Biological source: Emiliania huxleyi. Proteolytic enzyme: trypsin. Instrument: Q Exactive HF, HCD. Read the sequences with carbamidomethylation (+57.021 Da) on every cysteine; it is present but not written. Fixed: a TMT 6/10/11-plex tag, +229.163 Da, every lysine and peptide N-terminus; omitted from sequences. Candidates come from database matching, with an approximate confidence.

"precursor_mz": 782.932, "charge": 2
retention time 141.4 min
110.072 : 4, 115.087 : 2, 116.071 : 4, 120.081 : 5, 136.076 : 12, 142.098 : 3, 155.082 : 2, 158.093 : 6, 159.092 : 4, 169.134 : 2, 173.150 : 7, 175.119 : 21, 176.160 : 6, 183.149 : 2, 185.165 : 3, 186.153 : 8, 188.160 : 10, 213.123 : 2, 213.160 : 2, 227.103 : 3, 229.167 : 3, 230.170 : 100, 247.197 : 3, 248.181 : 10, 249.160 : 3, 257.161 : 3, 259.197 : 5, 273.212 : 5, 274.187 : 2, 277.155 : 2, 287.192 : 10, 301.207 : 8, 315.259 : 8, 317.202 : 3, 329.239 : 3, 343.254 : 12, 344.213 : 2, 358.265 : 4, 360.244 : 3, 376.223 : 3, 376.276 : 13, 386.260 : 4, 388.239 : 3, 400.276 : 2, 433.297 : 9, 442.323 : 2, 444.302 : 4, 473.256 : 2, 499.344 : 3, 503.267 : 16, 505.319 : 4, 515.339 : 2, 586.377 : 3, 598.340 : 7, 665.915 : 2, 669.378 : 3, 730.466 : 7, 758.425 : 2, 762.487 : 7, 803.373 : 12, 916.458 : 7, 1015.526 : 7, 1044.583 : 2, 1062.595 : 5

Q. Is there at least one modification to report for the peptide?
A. None.

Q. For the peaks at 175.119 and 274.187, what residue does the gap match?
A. Spacing 99.068 -> valine (V), residue mass 99.068.

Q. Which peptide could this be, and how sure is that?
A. GTDQGDLVYLVR (prob. 0.99)

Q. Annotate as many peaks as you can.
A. 136.076 [immonium Y], 158.093 [y1-NH3], 175.119 [y1], 230.170 [whole tag], 257.161 [y2-NH3], 259.197 [a1], 274.187 [y2], 287.192 [b1], 360.244 [a2], 376.223 [internal-LVY], 388.239 [b2], 503.267 [b3], 762.487 [y6], 803.373 [b6], 916.458 [b7], 1015.526 [b8], 1044.583 [y9-H2O], 1062.595 [y9]

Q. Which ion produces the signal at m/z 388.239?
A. Assignment for m/z 388.239: b2, i.e. the first 2 residues (GT), charge 1+.